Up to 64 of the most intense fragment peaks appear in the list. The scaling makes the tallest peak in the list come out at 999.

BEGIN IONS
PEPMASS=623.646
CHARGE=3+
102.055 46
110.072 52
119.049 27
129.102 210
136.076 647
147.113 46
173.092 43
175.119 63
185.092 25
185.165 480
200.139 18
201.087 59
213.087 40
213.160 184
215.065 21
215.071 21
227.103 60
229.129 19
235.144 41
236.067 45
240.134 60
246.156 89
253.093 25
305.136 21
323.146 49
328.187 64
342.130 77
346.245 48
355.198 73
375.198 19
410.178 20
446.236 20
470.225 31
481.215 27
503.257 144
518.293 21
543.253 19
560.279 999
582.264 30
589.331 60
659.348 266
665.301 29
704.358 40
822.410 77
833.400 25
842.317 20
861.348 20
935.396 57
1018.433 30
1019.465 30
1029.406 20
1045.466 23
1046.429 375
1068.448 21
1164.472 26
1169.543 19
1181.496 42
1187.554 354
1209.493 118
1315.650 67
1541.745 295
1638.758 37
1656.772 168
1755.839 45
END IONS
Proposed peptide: IVDPEKPAGEEDAGDAKK (confident)
PTMs: none | Monoisotopic mass: 1867.9163 Da | Share of listed intensity explained: 39% | Bond coverage: 12 of 17 | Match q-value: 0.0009 | Neutral mass: 1867.916 Da
Fragment assignments:
immonium E	102.055
y(1)-H2O	129.102
y(1)	147.113
a(2)	185.165
b(2)	213.160
b(3)	328.187
internal-DPE	342.130
y(3)	346.245
internal-PEK	355.198
internal-DPEK	470.225
y(5)	518.293
y(6)	589.331
y(7)	704.358
y(8)	833.400
y(10)	1019.465
y(12)-H2O	1169.543
y(12)	1187.554
y(13)	1315.650
y(15)	1541.745
y(16)-H2O	1638.758
y(16)	1656.772
y(17)	1755.839

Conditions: organism=Nicotiana benthamiana. Sample conditions: material: leaf; extract: streptavidin-enriched biotinylated proteins; treatment: biotin labelling; method: Q Exactive HF, top7; pooled peak list. Protein cleavage by trypsin. Multiply charged fragments may be listed at their singly charged m/z, since the data were charge-deconvoluted.